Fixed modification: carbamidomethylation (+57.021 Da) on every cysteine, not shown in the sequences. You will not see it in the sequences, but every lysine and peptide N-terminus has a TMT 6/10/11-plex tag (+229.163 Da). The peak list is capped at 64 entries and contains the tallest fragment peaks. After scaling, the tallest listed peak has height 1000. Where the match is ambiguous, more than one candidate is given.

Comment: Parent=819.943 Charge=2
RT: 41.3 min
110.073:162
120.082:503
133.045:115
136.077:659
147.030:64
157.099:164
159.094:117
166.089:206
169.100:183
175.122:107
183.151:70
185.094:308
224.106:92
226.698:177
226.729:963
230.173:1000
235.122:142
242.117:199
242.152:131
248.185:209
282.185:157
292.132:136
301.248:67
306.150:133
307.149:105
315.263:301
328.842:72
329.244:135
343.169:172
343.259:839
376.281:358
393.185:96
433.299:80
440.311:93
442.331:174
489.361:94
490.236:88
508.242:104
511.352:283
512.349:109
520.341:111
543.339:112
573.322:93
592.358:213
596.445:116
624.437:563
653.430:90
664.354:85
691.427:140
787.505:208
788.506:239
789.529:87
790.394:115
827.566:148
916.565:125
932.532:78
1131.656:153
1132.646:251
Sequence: IPALYQTDPSGTF (prob. 99%)
Modified residues: only the fixed ones
Explained intensity: 50%
Bond coverage: 7 of 12
Protein: Proteasome subunit alpha type-7-A (PAD1, P30186)
Protein's organism: Arabidopsis thaliana
Precursor neutral mass: 1637.871 Da
Stretches of unproven order: Q6-D8, P9-T12
Fragment ions: 230.17 (whole tag); 343.26 (b1); 136.08 (imm. Y); 624.44 (b4); 120.08 (imm. F); 315.26 (a1); 511.35 (b3); 787.51 (b5); 166.09 (y1); 242.12 (internal PSG); 343.17 (internal PSGT); 282.19 (internal PAL); 1131.66 (b8); 306.15 (y3-H2O); 596.45 (a4); 512.35 (b3 isotope); 508.24 (y5); 393.19 (y4-H2O); 440.31 (b2); 224.11 (internal PSG-H2O); 490.24 (y5-H2O)

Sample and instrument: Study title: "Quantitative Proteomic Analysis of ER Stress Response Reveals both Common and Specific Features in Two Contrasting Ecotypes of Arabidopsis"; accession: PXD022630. Organism: Arabidopsis thaliana. The sample: material: whole seedlings. Cleavage enzyme: trypsin. Precursors were fragmented using HCD; instrument: Q Exactive.